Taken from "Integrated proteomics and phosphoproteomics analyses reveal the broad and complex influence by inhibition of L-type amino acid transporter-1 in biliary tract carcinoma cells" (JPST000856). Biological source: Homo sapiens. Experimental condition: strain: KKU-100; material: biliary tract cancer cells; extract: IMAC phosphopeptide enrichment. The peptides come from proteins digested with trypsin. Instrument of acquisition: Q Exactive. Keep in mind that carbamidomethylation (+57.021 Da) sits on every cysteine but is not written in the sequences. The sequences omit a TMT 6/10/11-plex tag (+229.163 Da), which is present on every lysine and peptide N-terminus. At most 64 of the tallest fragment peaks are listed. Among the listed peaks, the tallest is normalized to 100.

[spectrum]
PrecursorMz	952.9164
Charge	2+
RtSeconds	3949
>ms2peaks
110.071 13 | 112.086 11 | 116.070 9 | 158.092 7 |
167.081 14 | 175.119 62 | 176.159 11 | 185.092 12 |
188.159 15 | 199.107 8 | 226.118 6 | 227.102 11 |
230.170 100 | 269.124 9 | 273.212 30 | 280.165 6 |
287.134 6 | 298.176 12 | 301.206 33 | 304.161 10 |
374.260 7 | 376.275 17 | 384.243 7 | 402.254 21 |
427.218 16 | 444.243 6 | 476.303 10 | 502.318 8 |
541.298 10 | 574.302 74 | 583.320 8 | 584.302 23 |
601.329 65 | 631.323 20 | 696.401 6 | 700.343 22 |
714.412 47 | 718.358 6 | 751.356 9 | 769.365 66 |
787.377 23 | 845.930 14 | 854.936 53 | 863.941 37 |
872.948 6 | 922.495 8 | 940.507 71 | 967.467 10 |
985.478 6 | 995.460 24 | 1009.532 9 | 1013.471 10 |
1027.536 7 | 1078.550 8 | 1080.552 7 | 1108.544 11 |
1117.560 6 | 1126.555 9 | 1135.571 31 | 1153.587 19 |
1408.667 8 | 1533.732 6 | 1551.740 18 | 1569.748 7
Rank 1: ATGDGS[Phospho]S[Phospho]PELPSLER
ID confidence: good
Runners-up: ATGDGSS[Phospho]PELPS[Phospho]LER, speculative
The site of the modification is ambiguous.
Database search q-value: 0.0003; Protein: Zinc finger protein 106 (ZNF106, Q9H2Y7); Residues: 1020-1034
Peak identities under the best match: 112.09 R-NH3 immonium, 158.09 y1-NH3, 167.08 internal PS-H2O, 175.12 y1, 185.09 internal PS, 199.11 internal PE-CO, 227.10 internal PE, 230.17 whole tag, 273.21 a1, 280.17 internal LPS-H2O, 287.13 y2-NH3, 298.18 internal LPS, 301.21 b1, 304.16 y2, 374.26 a2, 384.24 b2-H2O, 402.25 b2, 427.22 internal ELPS, 574.30 b4, 583.32 y5-H2O, 584.30 y5-NH3, 601.33 y5, 631.32 b5, 696.40 y6-H2O, 700.34 b6-H3PO4, 714.41 y6, 922.50 y8-H2O, 940.51 y8, 1009.53 y9-H3PO4